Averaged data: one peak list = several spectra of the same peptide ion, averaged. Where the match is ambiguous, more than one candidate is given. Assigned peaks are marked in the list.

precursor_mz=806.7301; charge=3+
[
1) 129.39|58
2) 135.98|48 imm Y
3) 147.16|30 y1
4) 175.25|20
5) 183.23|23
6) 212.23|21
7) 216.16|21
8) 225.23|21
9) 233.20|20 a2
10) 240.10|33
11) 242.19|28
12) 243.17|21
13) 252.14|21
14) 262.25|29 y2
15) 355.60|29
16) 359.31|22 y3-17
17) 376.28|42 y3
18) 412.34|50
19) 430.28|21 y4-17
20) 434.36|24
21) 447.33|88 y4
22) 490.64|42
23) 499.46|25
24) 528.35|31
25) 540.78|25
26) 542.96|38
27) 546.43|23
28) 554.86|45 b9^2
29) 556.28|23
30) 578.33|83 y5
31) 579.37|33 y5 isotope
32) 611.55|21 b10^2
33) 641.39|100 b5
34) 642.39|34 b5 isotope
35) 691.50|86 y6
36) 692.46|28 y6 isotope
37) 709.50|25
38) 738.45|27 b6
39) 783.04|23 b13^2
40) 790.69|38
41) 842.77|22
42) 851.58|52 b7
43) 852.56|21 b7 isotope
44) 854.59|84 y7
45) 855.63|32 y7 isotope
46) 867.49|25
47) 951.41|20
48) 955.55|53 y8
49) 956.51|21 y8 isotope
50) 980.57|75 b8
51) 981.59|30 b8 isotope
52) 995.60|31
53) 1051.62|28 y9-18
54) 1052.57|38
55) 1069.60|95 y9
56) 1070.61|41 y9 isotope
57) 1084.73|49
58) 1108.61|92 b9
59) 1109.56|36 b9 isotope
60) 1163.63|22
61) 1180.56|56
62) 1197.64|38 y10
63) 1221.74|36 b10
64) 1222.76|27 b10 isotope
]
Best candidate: IFEHNPLEQLQNTYLMANDK
Est. probability: 99%
PTMs: none | Theoretical neutral mass: 2417.1685 Da | Bonds covered: 15 of 19 | Stretches of unproven order: I1-N5

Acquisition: The sample was sourced from Zea mays. Ions fragmented via HCD. Fragment tolerance: 0.5 m/z.